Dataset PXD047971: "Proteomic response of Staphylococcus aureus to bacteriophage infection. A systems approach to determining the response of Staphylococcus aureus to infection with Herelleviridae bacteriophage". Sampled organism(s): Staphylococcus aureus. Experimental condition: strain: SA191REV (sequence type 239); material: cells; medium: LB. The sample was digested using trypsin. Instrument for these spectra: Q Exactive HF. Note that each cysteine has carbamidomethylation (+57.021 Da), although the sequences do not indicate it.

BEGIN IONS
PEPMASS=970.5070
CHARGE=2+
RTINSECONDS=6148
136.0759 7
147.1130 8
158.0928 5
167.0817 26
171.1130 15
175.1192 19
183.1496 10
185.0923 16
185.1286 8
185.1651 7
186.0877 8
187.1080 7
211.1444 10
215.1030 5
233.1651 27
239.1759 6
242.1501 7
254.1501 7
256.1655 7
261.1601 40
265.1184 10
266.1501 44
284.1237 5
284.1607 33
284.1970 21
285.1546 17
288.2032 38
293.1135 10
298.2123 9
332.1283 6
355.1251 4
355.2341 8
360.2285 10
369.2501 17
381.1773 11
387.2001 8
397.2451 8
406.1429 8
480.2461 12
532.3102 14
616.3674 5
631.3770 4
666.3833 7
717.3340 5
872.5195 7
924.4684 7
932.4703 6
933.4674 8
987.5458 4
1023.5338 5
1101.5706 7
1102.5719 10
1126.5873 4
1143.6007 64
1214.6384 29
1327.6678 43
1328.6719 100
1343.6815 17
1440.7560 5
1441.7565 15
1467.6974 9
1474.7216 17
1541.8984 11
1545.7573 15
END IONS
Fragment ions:
261.1601  b2
233.1651  a2
360.2285  b3
1467.6974  y15
147.1130  y1
666.3833  y6
924.4684  y8
1023.5338  y9
Peptide: LFVIGGGDSAVEEGTFLTK (prob. 0.90)
Modifications: none | Precursor mass error: +2.9 ppm | Explained intensity: 12% | Bonds covered: 7 of 18 | Protein match: Thioredoxin reductase (trxB, P66010) | Protein positions: 147-165 | Organism: Staphylococcus aureus | Precursor neutral mass: 1938.999 Da | Residues the ladder does not order: L1-F2, G5-A10, G14-T18